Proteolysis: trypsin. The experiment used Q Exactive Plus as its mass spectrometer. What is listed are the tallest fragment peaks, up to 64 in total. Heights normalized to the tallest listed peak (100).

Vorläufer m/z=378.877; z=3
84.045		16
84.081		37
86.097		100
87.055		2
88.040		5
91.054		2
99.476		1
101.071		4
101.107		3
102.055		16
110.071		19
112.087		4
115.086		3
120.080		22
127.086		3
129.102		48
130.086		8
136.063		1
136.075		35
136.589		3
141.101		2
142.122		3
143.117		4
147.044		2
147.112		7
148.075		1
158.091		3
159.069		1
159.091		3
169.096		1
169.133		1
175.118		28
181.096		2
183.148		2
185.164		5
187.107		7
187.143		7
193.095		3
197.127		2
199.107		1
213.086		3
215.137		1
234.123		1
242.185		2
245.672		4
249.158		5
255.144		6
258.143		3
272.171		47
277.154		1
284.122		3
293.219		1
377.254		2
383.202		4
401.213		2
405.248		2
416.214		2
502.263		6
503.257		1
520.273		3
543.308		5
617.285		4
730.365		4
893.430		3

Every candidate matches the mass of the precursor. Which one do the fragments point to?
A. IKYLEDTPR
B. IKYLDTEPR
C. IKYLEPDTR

Answer: B, IKYLDTEPR.

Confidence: high
Peak labels: 84.05 -> imm E-H2O; 84.08 -> imm K-NH3; 86.10 -> imm L/I; 88.04 -> imm D; 101.11 -> imm K; 102.06 -> imm E; 112.09 -> imm R-NH3; 136.08 -> imm Y; 136.59 -> y(2)++; 158.09 -> y(1)-NH3+; 175.12 -> y(1)+; 242.19 -> b(2)+; 249.16 -> internal-YL-CO; 255.14 -> y(2)-NH3+; 272.17 -> y(2)+; 277.15 -> internal-YL; 377.25 -> a(3)+; 383.20 -> y(3)-H2O+; 401.21 -> y(3)+; 405.25 -> b(3)+; 502.26 -> y(4)+; 520.27 -> internal-KYLD; 617.29 -> y(5)+; 730.37 -> y(6)+; 893.43 -> y(7)+